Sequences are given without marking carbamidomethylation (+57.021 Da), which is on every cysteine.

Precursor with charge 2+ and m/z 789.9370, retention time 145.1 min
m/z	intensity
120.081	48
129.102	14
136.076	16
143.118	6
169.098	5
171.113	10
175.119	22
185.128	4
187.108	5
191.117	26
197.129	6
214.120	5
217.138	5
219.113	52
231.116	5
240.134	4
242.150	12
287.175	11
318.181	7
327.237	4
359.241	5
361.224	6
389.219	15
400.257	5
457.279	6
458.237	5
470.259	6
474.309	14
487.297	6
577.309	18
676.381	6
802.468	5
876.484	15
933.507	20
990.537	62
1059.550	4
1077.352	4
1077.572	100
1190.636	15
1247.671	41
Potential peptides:
* FALGLSGGSLVSMLAR [almost certain, 99%]
Molecular formula: C70H119N19O20S | Mass error: -0.3 ppm | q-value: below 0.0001
Peaks accounted for:
mz,ion
1077.572,y11+
990.537,y10+
219.113,b2+
120.081,imm(F)
1247.671,y13+
191.117,a2+
175.119,y1+
933.507,y9+
577.309,y5+
876.484,y8+
389.219,b4+
1190.636,y12+
242.150,int. ALG
171.113,int. LG
676.381,y6+
143.118,int. LG-CO
361.224,a4+
187.108,int. VS
169.098,int. VS-H2O
359.241,y3+
185.128,int. AL
1059.550,y11-H2O+

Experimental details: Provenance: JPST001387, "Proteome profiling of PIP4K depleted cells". Source organism: Homo sapiens. The sample: strain: U2OS; material: cells. Proteolytic enzyme: trypsin. The experiment used Q Exactive as its mass spectrometer.